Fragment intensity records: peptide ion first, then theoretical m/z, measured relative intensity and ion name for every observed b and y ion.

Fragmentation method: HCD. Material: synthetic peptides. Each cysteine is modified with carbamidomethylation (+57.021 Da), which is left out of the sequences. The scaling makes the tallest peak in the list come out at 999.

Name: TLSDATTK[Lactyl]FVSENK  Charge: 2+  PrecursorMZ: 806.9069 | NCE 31
147.1128, 190 (y1+)
215.1390, 999 (b2+)
261.1557, 323 (y2+)
302.1711, 222 (b3+)
390.1983, 137 (y3+)
417.1980, 106 (b4+)
477.2303, 745 (y4+)
488.2351, 82 (b5+)
512.7691, 19 (y8++)
563.2930, 56 (y9++)
576.2988, 336 (y5+)
589.2828, 44 (b6+)
598.8115, 9 (y10++)
690.3304, 49 (b7+)
723.3672, 468 (y6+)
756.3831, 6 (y13++)
890.4465, 25 (b8+)
923.4833, 336 (y7+)
1024.5310, 453 (y8+)
1037.5150, 6 (b9+)
1125.5786, 325 (y9+)
1196.6157, 239 (y10+)
1311.6427, 183 (y11+)
1398.6747, 466 (y12+)
1466.7009, 40 (b13+)
1511.7588, 8 (y13+)

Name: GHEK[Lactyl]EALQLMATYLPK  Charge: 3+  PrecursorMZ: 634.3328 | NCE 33
147.1128, 111 (y1+)
195.0876, 68 (b2+)
244.1656, 764 (y2+)
262.6268, 17 (b4++)
324.1302, 69 (b3+)
327.1481, 77 (b5++)
357.2496, 165 (y3+)
362.6667, 239 (b6++)
412.2227, 17 (y7++)
419.2087, 131 (b7++)
483.2380, 84 (b8++)
520.3130, 95 (y4+)
524.2463, 140 (b4+)
539.7800, 59 (b9++)
621.3607, 174 (y5+)
653.2889, 300 (b5+)
692.3978, 529 (y6+)
724.3260, 999 (b6+)
823.4382, 480 (y7+)
837.4101, 460 (b7+)
936.5223, 327 (y8+)
965.4687, 508 (b8+)
1064.5809, 100 (y9+)
1078.5527, 145 (b9+)

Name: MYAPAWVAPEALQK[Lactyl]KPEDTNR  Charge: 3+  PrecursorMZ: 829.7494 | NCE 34
175.1190, 248 (y1+)
295.1111, 471 (b2+)
366.1482, 227 (b3+)
390.2096, 270 (y3+)
505.2365, 115 (y4+)
530.2751, 68 (y8++)
534.2381, 38 (b5+)
650.8464, 26 (y10++)
686.3650, 120 (y11++)
731.3318, 999 (y6+)
750.8863, 45 (y12++)
799.4127, 804 (y13++)
834.9312, 572 (y14++)
859.4268, 346 (y7+)
884.4654, 233 (y15++)
977.5051, 155 (y16++)
1013.0236, 98 (y17++)
1059.5430, 254 (y8+)
1061.5500, 159 (y18++)
1097.0686, 33 (y19++)
1187.6014, 233 (y9+)
1300.6855, 157 (y10+)
1371.7227, 71 (y11+)
1500.7653, 49 (y12+)
1597.8180, 452 (y13+)
1668.8551, 178 (y14+)
1767.9236, 38 (y15+)

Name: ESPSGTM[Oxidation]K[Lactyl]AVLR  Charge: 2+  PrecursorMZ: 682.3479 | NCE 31
175.1190, 337 (y1+)
217.0819, 79 (b2+)
288.2030, 203 (y2+)
387.2714, 133 (y3+)
401.1667, 9 (b4+)
403.2336, 11 (y6++)
453.7575, 41 (y7++)
458.1881, 11 (b5+)
458.3085, 152 (y4+)
482.2682, 24 (y8++)
525.7842, 28 (y9++)
574.3106, 999 (y10++)
617.8267, 33 (y11++)
658.4246, 132 (y5+)
805.4600, 97 (y6+)
906.5077, 36 (y7+)
963.5292, 163 (y8+)
1050.5612, 164 (y9+)
1147.6140, 85 (y10+)
1234.6460, 3 (y11+)

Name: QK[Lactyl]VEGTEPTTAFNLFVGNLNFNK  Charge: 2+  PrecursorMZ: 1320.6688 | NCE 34
147.1128, 166 (y1+)
261.1557, 310 (y2+)
329.1819, 999 (b2+)
408.2242, 247 (y3+)
428.2504, 482 (b3+)
522.2671, 433 (y4+)
635.3511, 176 (y5+)
681.3328, 136 (b12++)
749.3940, 159 (y6+)
749.3961, 159 (y13++)
806.4155, 537 (y7+)
905.4839, 311 (y8+)
1052.5524, 172 (y9+)
1497.7849, 84 (y13+)

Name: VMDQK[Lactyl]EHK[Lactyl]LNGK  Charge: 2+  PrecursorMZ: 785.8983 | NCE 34
147.1128, 435 (y1+)
204.1343, 777 (y2+)
231.1162, 579 (b2+)
318.1772, 999 (y3+)
346.1431, 321 (b3+)
431.2613, 560 (y4+)
474.2017, 100 (b4+)
549.3011, 68 (y8++)
613.3304, 267 (y9++)
631.3774, 540 (y5+)
670.8439, 615 (y10++)
674.3178, 162 (b5+)
736.3641, 654 (y11++)
768.4363, 707 (y6+)
803.3604, 92 (b6+)
897.4789, 716 (y7+)
940.4193, 268 (b7+)
1097.5950, 571 (y8+)
1140.5354, 542 (b8+)
1225.6536, 217 (y9+)
1253.6195, 371 (b9+)
1340.6804, 701 (y10+)
1367.6624, 210 (b10+)
1471.7209, 155 (y11+)

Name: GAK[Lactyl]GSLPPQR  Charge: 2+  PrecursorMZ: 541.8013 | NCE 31
129.0659, 110 (b2+)
175.1190, 999 (y1+)
303.1775, 15 (y2+)
329.1819, 311 (b3+)
386.2034, 55 (b4+)
400.2303, 73 (y3+)
454.7455, 15 (b9++)
477.7720, 78 (y8++)
497.2831, 871 (y4+)
586.3195, 92 (b6+)
610.3671, 53 (y5+)
697.3992, 152 (y6+)
754.4206, 738 (y7+)
954.5367, 29 (y8+)

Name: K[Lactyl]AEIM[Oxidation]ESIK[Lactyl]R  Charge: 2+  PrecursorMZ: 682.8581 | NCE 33
175.1190, 999 (y1+)
272.1605, 451 (b2+)
375.2350, 112 (y2+)
401.2031, 666 (b3+)
488.3191, 67 (y3+)
575.3511, 311 (y4+)
704.3937, 367 (y5+)
851.4291, 383 (y6+)
964.5132, 261 (y7+)
1093.5558, 510 (y8+)
1164.5929, 152 (y9+)

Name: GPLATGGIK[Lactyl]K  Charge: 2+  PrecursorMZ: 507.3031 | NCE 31
147.1128, 126 (y1+)
155.0815, 999 (b2+)
268.1656, 384 (b3+)
287.6816, 1 (y5++)
338.2054, 4 (y6++)
339.2027, 151 (b4+)
347.2289, 306 (y2+)
440.2504, 26 (b5+)
460.3130, 37 (y3+)
478.7924, 64 (y9++)
517.3344, 70 (y4+)
554.2933, 13 (b7+)
574.3559, 343 (y5+)
675.4036, 623 (y6+)
746.4407, 594 (y7+)
859.5247, 216 (y8+)
867.4935, 2 (b9+)
956.5775, 2 (y9+)